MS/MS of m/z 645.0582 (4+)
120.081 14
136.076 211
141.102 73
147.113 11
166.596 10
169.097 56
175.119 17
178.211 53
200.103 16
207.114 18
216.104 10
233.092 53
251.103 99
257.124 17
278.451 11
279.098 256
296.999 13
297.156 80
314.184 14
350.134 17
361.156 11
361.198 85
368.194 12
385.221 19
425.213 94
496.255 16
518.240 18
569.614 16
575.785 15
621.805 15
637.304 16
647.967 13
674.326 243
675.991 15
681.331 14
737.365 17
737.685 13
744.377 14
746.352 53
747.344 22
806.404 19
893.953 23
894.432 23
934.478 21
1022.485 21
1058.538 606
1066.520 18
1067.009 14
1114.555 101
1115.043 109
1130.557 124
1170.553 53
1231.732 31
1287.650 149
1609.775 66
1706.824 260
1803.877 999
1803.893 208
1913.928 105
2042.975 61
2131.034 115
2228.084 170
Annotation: 175.119 = y1; 361.198 = y2; 674.326 = y5; 1058.538 = y8; 1609.775 = y13; 1706.824 = y14; 569.614 = y14^3; 1803.877 = y15; 2131.034 = y18; 2228.084 = y19; 1114.555 = y19^2; 279.098 = b2; 350.134 = b3; 1913.928 = y16-H2O; 2042.975 = y17-NH3; 251.103 = a2; 141.102 = int. AP-CO; 169.097 = int. AP; 200.103 = int. AQ; 257.124 = int. QQ; 297.156 = int. PAQ; 368.194 = int. APAQ; 385.221 = int. DLR; 425.213 = int. PAQQ; 518.240 = int. PPHAD; 136.076 = imm. Y
Likeliest peptide: YDAPAQQPPHADIDLRDPSEWR - probable, 90%
Mods: none
Calculated mass: 2576.2044 Da
Mass error: -0.3 ppm
Intensity explained: 75%
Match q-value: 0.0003
Protein: Phosphatidylinositol 4-kinase type 2 (LOC113499295, A0A7E5W4U0)
Species: Trichoplusia ni
Measured neutral mass: 2576.204 Da
Order taken from the database: Y1-D2, A5-Q7, H10-D14, L15-D17, P18-E20

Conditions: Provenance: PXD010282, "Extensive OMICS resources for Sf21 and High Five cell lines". The study covers Spodoptera frugiperda and Trichoplusia ni. The sample: strain: High Five; material: cells; extract: tryptic peptides, high pH reversed-phase prefractionated; method: MaxQuant Andromeda peak list, HCD FTMS. Proteins were subjected to digestion with trypsin. Fragment peaks have been charge-reduced to 1+ wherever their charge could be determined.